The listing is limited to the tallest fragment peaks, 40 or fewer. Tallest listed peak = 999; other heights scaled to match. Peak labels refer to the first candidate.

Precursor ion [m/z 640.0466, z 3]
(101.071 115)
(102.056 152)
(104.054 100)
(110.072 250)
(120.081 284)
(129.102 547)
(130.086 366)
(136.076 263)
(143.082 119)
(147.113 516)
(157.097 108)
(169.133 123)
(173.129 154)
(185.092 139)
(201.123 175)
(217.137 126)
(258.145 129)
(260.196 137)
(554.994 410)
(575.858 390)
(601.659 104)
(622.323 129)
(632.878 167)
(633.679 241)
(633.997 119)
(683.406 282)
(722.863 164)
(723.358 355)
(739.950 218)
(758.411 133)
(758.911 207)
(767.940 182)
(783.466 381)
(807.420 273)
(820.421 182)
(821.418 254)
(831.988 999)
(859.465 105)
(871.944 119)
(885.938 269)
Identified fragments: 147.11 y1 | 575.86 y10++ | 632.88 y11++ | 683.41 y12++ | 739.95 y13++ | 783.47 y14++ | 831.99 y15++ | 554.99 y15+++ | 143.08 b2 | 129.10 y1-H2O | 130.09 y1-NH3
Peptide call: AALPSLTNPPSLSPIRRK
Reliability: 90%
Alternative assignments: -
PTMs: none | Formula: C85H148N26O24 | Explained intensity: 46% | Cleavages seen: 8 of 17 | Organism: Mus musculus | Observed mass: 1917.118 Da | Order not fixed by the main ion series: P9-R17

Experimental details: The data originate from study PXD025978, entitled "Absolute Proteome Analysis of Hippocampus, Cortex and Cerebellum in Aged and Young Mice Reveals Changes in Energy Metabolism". This one is from Mus musculus. Sample details: strain: C57BL/10J; extract: SDS lysate, MED FASP LysC and trypsin digest. The proteins underwent trypsin digestion. Acquisition details: instrument Q Exactive HF, fragmentation HCD.